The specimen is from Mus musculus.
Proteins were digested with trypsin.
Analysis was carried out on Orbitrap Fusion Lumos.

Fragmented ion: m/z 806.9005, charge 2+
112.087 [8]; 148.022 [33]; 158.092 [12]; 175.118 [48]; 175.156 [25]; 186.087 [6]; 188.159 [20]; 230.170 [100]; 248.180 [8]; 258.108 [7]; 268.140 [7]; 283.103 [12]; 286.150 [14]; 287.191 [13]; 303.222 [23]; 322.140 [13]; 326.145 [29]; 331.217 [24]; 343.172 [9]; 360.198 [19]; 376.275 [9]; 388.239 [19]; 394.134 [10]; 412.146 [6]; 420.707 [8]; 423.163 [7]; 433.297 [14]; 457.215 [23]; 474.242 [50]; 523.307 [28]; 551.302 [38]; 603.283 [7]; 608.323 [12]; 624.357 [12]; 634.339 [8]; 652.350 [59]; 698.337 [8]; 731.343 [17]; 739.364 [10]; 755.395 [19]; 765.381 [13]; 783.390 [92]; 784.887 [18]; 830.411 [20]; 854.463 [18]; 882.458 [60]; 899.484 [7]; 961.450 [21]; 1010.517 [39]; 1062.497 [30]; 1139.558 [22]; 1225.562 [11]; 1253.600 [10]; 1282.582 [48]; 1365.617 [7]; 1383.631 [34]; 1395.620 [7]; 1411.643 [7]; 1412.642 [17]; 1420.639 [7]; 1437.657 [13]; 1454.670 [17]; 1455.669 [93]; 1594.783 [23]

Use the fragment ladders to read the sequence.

For precursor m/z 806.9005 and charge 2+: neutral mass 1611.786 Da.

The y series goes from the C-terminus, and its starting value is water plus a proton (19.018):
y1 175.118: +156.100 = R
y3 360.198: +185.080 = a gap consistent with A + N, or G + Q
y4 474.242: +114.044 = N
y5 603.283: +129.041 = E
y6 731.343: +128.060 = Q
y7 830.411: +99.068 = V
y8 961.450: +131.039 = M
y9 1062.497: +101.047 = T
y10 1225.562: +163.065 = Y
y11 1282.582: +57.020 = G
Interval from the last y ion to the full peptide (MH+): 330.21 = T with the terminal +229.16

The b ladder begins at 1.007 (a proton) and is read from the N-terminus:
b1 331.217: +330.210 = T with the terminal +229.16
b2 388.239: +57.022 = G
b3 551.302: +163.063 = Y
b4 652.350: +101.048 = T
b5 783.390: +131.040 = M
b6 882.458: +99.068 = V
b7 1010.517: +128.059 = Q
b8 1139.558: +129.041 = E
b9 1253.600: +114.042 = N
Subtract the last b ion from the whole peptide (MH+, less water): 341.18 = unidentified residues

What the steps support is (+229.16)-TGYTMVQEN(185.080 Da)R; they leave the rest open.

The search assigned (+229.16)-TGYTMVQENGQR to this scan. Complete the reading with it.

- GQ: calculated 185.080, observed 185.080
Total: 1611.788 Da calculated, 1611.786 Da from the precursor.

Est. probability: 0.99
Fragment assignments: 230.170 = intact tag | 783.390 = b5 | 882.458 = b6 | 652.350 = b4 | 474.242 = y4 | 175.118 = y1 | 1282.582 = y11 | 1010.517 = b7 | 551.302 = b3 | 1062.497 = y9 | 523.307 = a3 | 331.217 = b1 | 457.215 = y4-NH3 | 303.222 = a1 | 1139.558 = b8 | 961.450 = y8 | 830.411 = y7 | 360.198 = y3 | 388.239 = b2 | 755.395 = a5 | 854.463 = a6 | 731.343 = y6 | 286.150 = y2-NH3 | 322.140 = internal GYT | 765.381 = b5-H2O | 158.092 = y1-NH3 | 624.357 = a4 | 1225.562 = y10 | 1253.600 = b9 | 343.172 = y3-NH3 | 634.339 = b4-H2O | 112.087 = R-NH3 immonium | 603.283 = y5 | 258.108 = internal QE | 186.087 = internal GQ